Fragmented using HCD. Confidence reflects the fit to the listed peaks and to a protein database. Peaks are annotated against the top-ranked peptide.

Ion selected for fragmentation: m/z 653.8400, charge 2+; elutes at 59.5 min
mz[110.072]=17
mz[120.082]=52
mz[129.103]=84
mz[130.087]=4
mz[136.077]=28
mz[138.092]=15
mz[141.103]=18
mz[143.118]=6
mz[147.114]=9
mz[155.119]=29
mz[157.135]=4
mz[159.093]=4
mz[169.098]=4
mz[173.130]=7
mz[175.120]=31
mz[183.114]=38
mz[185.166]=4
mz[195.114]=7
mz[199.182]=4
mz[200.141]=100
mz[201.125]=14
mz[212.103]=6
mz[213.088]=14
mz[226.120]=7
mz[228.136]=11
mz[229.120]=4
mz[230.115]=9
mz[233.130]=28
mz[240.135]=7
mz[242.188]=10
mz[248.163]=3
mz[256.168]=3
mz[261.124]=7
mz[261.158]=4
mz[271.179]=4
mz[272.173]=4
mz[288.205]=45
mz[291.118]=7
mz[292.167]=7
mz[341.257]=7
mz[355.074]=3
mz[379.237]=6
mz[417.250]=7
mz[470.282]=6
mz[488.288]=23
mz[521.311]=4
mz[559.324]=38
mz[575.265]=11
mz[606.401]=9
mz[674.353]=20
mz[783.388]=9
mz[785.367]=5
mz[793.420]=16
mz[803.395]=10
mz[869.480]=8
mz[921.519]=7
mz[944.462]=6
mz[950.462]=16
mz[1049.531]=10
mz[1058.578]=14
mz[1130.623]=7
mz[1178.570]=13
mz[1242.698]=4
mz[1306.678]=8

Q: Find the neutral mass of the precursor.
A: 1305.665 Da, calculated as (m/z − 1.00728) × 2.

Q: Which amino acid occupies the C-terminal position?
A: It is arginine (R).

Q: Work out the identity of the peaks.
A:
120.08,imm. F
175.12,y1
240.14,b2-H2O
271.18,y2-NH3
288.21,y2
417.25,y3
470.28,y4-H2O
488.29,y4
559.32,y5
674.35,y6
803.40,y7
950.46,y8
1049.53,y9
1178.57,y10
1306.68,p

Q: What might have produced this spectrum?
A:
1. KEVFEDAAEIR (confidence 0.99)